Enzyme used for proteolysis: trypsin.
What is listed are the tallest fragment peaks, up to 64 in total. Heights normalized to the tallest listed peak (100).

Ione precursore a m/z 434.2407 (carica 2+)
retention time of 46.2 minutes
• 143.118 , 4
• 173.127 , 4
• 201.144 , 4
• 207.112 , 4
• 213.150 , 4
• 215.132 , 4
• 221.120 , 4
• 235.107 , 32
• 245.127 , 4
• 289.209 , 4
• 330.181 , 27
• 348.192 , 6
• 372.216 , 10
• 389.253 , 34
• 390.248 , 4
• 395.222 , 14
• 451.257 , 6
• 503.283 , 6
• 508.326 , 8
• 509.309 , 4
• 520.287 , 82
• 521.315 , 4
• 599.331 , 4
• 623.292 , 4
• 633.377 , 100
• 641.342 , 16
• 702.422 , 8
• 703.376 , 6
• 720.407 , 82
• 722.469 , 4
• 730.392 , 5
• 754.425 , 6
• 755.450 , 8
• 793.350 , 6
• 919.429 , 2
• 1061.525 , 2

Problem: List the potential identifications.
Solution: FSLMTLR
ID confidence: 85%
Also possible: FSIMTLR - 10%

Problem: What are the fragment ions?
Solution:
y3+ +TLR 389.25
y4+ +M 520.29
y5+ +L 633.38
y6+ +S 720.41
b2+ +FS 235.11
b3+ +L 348.19
y6-NH3+ 703.38
b3-H2O+ 330.18
a2+ 207.11

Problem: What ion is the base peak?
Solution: The ion at m/z 633.377 is y5+, corresponding to the last 5 residues (LMTLR), charge 1+.

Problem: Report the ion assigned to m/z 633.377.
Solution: The m/z 633.377 peak is y5+, meaning the last 5 residues (LMTLR), charge 1+.

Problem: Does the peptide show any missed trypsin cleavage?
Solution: None.